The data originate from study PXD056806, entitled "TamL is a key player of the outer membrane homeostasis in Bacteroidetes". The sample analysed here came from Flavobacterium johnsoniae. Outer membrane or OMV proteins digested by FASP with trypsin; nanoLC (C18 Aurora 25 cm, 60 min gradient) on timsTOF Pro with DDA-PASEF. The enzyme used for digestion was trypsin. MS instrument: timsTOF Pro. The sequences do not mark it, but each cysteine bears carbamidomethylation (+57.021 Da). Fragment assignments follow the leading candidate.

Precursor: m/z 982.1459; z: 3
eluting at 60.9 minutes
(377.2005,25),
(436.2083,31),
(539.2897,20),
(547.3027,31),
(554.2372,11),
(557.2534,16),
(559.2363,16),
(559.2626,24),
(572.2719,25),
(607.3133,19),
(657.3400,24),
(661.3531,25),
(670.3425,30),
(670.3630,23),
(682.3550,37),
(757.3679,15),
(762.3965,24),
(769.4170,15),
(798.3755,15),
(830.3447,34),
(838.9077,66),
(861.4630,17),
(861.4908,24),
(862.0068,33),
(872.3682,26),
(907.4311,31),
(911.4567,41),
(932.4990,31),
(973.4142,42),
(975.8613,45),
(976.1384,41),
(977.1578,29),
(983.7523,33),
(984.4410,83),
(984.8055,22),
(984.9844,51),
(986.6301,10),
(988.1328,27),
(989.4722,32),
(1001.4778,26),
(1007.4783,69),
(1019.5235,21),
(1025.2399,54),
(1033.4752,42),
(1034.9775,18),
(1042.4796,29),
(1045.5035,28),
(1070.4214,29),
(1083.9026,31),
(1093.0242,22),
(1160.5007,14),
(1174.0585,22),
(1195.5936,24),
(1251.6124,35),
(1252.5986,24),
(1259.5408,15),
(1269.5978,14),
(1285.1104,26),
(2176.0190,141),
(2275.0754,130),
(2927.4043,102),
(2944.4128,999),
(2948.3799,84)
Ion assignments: [(377.2005, "y3"), (547.3027, "y5"), (557.2534, "b5"), (661.3531, "y7"), (670.3425, "b6"), (762.3965, "y8"), (769.4170, "b7"), (861.4630, "y9"), (932.4990, "y10"), (976.1384, "prec-H2O³⁺"), (1001.4778, "y19²⁺"), (1019.5235, "y11"), (1033.4752, "b19-H2O²⁺"), (1042.4796, "b19²⁺"), (1251.6124, "y24²⁺"), (1269.5978, "b11"), (2176.0190, "y21"), (2275.0754, "y22"), (2944.4128, "prec")]
Best match: VDEVNLVSSYYKQDGNNSAVTGGIGTEK
Estimated confidence: 0.90
Other contenders: nothing close
PTMs: none
Theoretical neutral mass: 2943.4098 Da
Intensity explained: 54%
Bonds covered: 13 of 27
Residues whose order the peaks leave open: V1-V4, K12-N17, I24-G25, T26-K28